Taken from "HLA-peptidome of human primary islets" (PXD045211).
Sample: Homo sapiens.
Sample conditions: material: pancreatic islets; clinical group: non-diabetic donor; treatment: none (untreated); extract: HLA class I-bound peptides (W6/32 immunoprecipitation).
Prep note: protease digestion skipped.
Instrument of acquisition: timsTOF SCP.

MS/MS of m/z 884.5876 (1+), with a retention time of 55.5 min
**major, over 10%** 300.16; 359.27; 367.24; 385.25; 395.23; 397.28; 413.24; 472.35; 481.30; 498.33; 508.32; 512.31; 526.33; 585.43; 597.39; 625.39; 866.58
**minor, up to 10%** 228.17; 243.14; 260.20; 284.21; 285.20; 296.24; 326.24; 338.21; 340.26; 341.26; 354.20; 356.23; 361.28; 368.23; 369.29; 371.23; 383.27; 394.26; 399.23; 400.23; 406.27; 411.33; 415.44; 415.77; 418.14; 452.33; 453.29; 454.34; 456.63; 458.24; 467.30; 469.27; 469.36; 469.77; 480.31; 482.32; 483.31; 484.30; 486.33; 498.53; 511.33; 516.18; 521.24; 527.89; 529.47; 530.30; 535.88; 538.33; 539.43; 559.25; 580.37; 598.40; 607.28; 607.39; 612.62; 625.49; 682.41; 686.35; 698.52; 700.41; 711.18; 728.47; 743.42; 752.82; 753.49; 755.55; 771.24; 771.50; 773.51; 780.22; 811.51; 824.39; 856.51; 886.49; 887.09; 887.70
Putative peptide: EGLLIVKI
Confidence: weak, 50%
Competing matches: EGLLIVKL [weak, 50%]
The sequence fits with Ile and with Leu.
Assignments (first sequence): y2+ +KI at 260.20, y3+ +V at 359.27, y4+ +I at 472.35, y5+ +L at 585.43, y6+ +L at 698.52, y7+ +G at 755.55, b3+ +EGL at 300.16, b4+ +L at 413.24, b5+ +I at 526.33, b6+ +V at 625.39, b7+ +K at 753.49, y3-H2O+ at 341.26, y4-H2O+ at 454.34, b4-H2O+ at 395.23, b5-H2O+ at 508.32, b6-H2O+ at 607.39, a4+ at 385.25, a5+ at 498.33, a6+ at 597.39, prec-H2O+ at 866.58, int VK at 228.17, int LIV at 326.24, int LLI at 340.26, int GLLI at 397.28, a6+ isotope at 598.40